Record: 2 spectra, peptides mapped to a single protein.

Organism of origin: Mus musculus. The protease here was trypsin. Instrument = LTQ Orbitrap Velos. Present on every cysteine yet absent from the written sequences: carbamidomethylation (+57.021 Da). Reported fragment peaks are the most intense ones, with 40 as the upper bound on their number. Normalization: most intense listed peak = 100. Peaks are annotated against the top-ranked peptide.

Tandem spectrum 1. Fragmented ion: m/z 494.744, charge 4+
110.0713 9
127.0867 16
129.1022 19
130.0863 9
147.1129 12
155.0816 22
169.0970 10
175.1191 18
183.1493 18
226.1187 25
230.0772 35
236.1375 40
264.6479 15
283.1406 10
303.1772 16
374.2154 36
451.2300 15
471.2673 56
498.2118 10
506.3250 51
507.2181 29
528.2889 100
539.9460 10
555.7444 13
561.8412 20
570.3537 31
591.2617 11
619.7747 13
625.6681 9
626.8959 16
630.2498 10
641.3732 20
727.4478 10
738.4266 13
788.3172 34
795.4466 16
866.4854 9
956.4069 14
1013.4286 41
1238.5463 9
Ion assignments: GP-CO internal = 127.0867 | GP internal = 155.0816 | PA internal = 169.0970 | y1 = 175.1191 | GPA internal = 226.1187 | y5²⁺ = 236.1375 | y6²⁺ = 264.6479 | GPAG internal = 283.1406 | y3 = 303.1772 | y4 = 374.2154 | PAGPAG internal = 451.2300 | y5 = 471.2673 | b11-H2O²⁺ = 498.2118 | b11²⁺ = 507.2181 | y6 = 528.2889 | b12²⁺ = 555.7444 | b13²⁺ = 591.2617 | b14²⁺ = 619.7747 | b6 = 630.2498 | y7 = 641.3732 | y8 = 738.4266 | b8 = 788.3172 | y9 = 795.4466 | y10 = 866.4854 | b10 = 956.4069 | b11 = 1013.4286 | b14 = 1238.5463
Shortlist:
  N(deam)GDRGETGPAGPAGPIGPAGAR 90%

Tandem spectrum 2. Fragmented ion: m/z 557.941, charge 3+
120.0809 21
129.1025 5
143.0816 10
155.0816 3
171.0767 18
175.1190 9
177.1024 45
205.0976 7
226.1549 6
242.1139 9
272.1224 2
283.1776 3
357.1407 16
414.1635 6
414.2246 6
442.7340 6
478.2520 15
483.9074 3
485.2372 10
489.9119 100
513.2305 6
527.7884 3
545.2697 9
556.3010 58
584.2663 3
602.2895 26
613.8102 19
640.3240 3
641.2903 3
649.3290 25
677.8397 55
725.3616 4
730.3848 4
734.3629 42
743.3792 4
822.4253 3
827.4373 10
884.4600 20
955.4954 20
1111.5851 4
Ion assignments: imm F = 120.0809 | P(ox)G-CO internal = 143.0816 | GP internal = 155.0816 | P(ox)G internal = 171.0767 | y1 = 175.1190 | a2 = 177.1024 | b2 = 205.0976 | PK internal = 226.1549 | P(ox)GA internal = 242.1139 | DGV internal = 272.1224 | GPK internal = 283.1776 | P(ox)GAD internal = 357.1407 | P(ox)GADG internal = 414.1635 | y8²⁺ = 414.2246 | y9²⁺ = 442.7340 | y10²⁺ = 478.2520 | y16³⁺ = 489.9119 | P(ox)GADGV internal = 513.2305 | y11²⁺ = 527.7884 | y5 = 545.2697 | y12²⁺ = 556.3010 | y6 = 602.2895 | y13²⁺ = 613.8102 | y14-H2O²⁺ = 640.3240 | y14²⁺ = 649.3290 | y15²⁺ = 677.8397 | y16-H2O²⁺ = 725.3616 | y7 = 730.3848 | y16²⁺ = 734.3629 | y8 = 827.4373 | y9 = 884.4600 | y10 = 955.4954 | y12 = 1111.5851
Shortlist:
  GFP(ox)GADGVAGPKGPSGER 90%

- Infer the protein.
  Collagen alpha-1(I) chain (Col1a1, P11087).

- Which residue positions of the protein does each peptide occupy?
  GFPGADGVAGPKGPSGER (483-500), NGDRGETGPAGPAGPIGPAGAR (1052-1073).

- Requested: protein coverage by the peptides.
  40 of 1453 residues; coverage 3%.